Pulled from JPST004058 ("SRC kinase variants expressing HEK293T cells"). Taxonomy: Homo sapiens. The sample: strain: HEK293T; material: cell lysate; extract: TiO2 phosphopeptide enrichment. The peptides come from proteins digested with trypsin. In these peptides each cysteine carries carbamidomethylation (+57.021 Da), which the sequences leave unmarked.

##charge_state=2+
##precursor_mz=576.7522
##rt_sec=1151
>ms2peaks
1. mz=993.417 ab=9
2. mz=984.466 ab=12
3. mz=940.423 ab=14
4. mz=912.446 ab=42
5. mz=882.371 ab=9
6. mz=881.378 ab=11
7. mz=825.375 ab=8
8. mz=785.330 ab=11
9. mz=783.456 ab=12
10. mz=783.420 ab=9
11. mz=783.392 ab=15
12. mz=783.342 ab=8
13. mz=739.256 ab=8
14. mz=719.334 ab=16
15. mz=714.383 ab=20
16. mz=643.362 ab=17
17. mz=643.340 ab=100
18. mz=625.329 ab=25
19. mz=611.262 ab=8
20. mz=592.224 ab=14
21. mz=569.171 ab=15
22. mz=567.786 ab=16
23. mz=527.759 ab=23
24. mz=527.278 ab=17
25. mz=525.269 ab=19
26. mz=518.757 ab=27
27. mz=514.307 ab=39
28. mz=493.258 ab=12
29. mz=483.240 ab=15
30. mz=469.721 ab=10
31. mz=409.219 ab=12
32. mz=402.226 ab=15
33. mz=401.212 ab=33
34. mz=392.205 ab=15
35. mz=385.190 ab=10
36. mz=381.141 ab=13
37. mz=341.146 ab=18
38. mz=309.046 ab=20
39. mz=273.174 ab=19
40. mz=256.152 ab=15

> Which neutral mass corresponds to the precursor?
The calculation (m/z − 1.00728) × 2 returns 1151.490 Da.

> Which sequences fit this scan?
AAES[Phospho]AEIEPR, probability 0.99

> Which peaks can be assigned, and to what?
| m/z | ion |
|---|---|
| 401.212 | y3 |
| 514.307 | y4 |
| 643.340 | y5 |
| 714.383 | y6 |
| 881.378 | y7 |
| 625.329 | y5-H2O |
| 783.392 | y7-H3PO4 |
| 392.205 | y7-H3PO4++ |
| 912.446 | y8-H3PO4 |
| 341.146 | b4-H3PO4 |
| 783.342 | b8-H3PO4 |
| 527.759 | prec-H3PO4++ |

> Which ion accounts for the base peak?
m/z 643.340 is labelled y5, which refers to the last 5 residues (EIEPR), charge 1+.

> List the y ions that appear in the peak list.
y3, y4, y5, y6 and y7.

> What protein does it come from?
E3 ubiquitin-protein ligase RAD18 (RAD18, Q9NS91), residues 480 to 489.